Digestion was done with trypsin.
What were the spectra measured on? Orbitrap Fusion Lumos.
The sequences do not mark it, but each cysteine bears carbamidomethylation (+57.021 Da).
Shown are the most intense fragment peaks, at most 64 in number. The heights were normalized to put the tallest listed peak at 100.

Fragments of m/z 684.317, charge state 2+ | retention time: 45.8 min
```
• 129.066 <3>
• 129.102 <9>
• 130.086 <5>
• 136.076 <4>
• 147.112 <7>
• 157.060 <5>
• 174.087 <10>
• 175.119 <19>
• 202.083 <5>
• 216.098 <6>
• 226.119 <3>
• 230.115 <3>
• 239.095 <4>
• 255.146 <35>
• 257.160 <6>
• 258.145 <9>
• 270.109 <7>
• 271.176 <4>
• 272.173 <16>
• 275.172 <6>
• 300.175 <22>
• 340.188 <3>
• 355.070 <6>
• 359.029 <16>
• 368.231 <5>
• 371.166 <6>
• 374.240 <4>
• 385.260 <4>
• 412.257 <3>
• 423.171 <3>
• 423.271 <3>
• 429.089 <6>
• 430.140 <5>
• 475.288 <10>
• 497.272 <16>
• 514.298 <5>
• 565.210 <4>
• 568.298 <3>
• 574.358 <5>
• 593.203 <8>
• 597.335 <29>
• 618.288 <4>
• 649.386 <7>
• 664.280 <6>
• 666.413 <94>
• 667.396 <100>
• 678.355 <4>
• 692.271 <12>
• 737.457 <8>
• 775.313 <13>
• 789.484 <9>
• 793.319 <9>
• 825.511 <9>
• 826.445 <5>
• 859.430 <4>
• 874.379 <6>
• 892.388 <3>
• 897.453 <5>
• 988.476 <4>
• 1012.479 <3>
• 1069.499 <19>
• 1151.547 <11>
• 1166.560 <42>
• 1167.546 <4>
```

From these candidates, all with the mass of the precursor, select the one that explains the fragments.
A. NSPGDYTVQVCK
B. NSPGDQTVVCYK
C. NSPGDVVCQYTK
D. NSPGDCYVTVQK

D; NSPGDCYVTVQK.

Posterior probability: 99%
Labelled peaks: y10 at 1166.560, y9 at 1069.499, y4 at 475.288, a2 at 174.087, y2-NH3 at 258.145, y1-H2O at 129.102, y1 at 147.112, y2 at 275.172, y2-H2O at 257.160, y7 at 897.453, y5 at 574.358, b2 at 202.083, y1-NH3 at 130.086, immonium Y at 136.076, y3 at 374.240, y11-H2O 2+ at 618.288, y8 at 1012.479